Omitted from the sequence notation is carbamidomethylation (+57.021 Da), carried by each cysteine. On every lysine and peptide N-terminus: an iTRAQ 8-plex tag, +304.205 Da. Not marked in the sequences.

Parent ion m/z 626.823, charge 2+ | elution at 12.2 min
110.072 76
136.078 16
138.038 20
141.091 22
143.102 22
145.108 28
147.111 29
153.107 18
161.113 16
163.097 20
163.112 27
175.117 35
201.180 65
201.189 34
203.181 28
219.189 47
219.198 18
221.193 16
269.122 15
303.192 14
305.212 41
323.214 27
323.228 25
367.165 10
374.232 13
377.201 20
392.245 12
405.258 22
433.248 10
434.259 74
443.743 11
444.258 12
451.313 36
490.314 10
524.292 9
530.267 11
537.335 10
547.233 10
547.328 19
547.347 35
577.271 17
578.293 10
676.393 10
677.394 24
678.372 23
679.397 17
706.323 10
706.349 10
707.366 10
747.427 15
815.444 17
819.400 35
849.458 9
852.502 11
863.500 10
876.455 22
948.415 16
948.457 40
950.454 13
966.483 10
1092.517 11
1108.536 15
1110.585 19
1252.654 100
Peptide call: EIEAEMAR
Confidence: high
PTMs: only the fixed ones
Molecular formula: C45[13C]7H89N14[15N]O18S
Monoisotopic mass: 1251.6436 Da
Cleavages seen: 6 of 7
Order not fixed by the main ion series: M6-A7
Labelled peaks: 175.117 = y1, 377.201 = y3, 577.271 = y5, 706.323 = y6, 819.400 = y7, 434.259 = b1, 547.347 = b2, 676.393 = b3, 747.427 = b4, 876.455 = b5, 1252.654 = precursor, 305.212 = cleaved tag

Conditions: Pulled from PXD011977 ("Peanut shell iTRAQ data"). Sample: Arachis hypogaea. Experimental condition: run type: fraction series; material: shell; extract: high-pH reversed-phase peptide fraction; itraq channels: mixed treatment conditions. The proteins had been digested by trypsin. Source instrument: TripleTOF 5600.